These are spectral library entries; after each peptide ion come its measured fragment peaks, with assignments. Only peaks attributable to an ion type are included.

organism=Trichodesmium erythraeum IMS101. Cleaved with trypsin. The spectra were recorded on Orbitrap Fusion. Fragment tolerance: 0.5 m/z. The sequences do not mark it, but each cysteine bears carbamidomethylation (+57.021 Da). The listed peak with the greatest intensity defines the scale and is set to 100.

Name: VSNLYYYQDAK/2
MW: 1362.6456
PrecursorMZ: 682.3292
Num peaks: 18
129.00 17 y1-H2O
136.10 29 imm Y
159.02 28 a2
187.09 14 b2
200.09 38 y2-H2O
218.14 28 y2
283.03 49 b3-H2O
301.10 22 b3
315.11 33 y3-H2O
461.12 68 y4
462.12 19 y4 iso1
577.28 15 b5
624.20 72 y5
625.20 20 y5 iso1
787.23 100 y6
788.10 21 y6 iso1
950.32 57 y7
951.28 28 y7 iso1
Confidence: 99%

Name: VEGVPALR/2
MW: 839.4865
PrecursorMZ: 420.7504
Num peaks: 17
158.07 8 y1-NH3
175.02 63 y1
201.12 69 a2
229.08 50 b2
271.13 12 y2-NH3
286.07 39 b3
288.13 9 y2
359.23 7 y3
385.11 5 b4
456.22 100 y4
457.26 29 y4 iso1
553.20 7 b6
555.27 6 y5
612.28 98 y6
613.30 47 y6 iso1
723.33 9 y7-H2O
741.32 35 y7
Confidence: 99%